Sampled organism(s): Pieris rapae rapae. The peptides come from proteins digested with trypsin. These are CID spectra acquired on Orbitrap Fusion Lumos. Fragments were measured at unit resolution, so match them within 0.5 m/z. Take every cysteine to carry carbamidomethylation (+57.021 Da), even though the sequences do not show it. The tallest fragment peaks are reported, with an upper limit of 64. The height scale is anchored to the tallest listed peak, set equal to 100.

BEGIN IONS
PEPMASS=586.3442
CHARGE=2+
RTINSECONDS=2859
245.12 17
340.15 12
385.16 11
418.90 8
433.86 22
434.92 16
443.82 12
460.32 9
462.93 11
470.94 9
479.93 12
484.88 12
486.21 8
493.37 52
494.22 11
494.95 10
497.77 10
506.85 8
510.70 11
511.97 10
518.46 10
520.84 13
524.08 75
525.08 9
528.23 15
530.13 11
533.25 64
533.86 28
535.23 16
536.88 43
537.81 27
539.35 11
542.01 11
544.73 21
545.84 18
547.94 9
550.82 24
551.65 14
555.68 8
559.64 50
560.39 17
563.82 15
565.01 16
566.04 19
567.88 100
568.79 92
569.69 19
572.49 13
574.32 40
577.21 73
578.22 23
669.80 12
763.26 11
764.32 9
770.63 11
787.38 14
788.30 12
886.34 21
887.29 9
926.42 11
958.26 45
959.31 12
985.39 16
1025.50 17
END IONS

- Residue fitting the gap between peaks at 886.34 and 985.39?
  Observed 99.05, residue mass 99.07, matched to valine (V).

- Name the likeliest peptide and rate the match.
  SVVVQHLYVK
ID confidence: 98%
Also possible: none in contention

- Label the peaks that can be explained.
  y6	787.38
y7 +V	886.34
y7++	443.82
y8 +V	985.39
y8++	493.37
b4	385.16
b7 +QHL	763.26
b8 +Y	926.42
b9 +V	1025.50
p-H2O++	577.21
y7 isotope	887.29

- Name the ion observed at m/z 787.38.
  mz=787.38; ion=y6; description=the last 6 residues (QHLYVK), charge 1+

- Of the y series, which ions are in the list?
  y6, y7 and y8.

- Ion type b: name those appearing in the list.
  b4, b7, b8 and b9.

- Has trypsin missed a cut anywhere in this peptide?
  Zero missed sites.